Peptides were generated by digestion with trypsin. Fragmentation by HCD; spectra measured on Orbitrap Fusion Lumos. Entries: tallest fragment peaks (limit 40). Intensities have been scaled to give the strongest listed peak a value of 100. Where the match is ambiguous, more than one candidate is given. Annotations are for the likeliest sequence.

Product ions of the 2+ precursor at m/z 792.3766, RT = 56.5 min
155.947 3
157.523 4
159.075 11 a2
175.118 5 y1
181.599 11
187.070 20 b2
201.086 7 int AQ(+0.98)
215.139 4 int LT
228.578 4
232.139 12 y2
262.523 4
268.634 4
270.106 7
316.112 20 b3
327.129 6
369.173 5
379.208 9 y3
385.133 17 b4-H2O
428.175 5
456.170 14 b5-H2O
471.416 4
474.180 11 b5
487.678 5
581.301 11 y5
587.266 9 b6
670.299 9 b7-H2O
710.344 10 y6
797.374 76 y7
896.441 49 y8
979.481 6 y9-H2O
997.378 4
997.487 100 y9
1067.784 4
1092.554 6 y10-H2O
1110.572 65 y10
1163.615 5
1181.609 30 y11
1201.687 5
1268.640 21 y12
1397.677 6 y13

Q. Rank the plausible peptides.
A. DAQ(+0.98)SALTVSETTFGR
Confidence: 0.99
Also possible: none

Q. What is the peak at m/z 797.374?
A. For m/z 797.374, the assignment is y7: the last 7 residues (SETTFGR), charge 1+.

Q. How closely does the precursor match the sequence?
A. Against the calculated m/z of 792.3810, the error is -5.6 ppm.

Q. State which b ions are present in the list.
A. b2, b3, b5 and b6.

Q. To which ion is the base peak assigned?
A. What appears at m/z 997.487 is y9, namely the last 9 residues (TVSETTFGR), charge 1+.